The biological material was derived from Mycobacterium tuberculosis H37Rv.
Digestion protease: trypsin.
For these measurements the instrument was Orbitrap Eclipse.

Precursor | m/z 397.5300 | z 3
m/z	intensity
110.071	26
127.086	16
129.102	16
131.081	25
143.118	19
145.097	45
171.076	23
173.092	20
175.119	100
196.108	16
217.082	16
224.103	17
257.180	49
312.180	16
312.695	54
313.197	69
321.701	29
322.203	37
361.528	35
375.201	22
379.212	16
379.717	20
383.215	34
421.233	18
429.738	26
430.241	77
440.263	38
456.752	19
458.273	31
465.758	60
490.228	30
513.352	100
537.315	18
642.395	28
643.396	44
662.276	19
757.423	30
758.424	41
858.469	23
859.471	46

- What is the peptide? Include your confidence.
  * RLTSAGDDAER (firm, 99%)

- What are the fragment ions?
  127.086 b2-NH3^2, 175.119 y1, 375.201 y3, 440.263 b4-H2O, 458.273 b4, 490.228 y4, 662.276 y6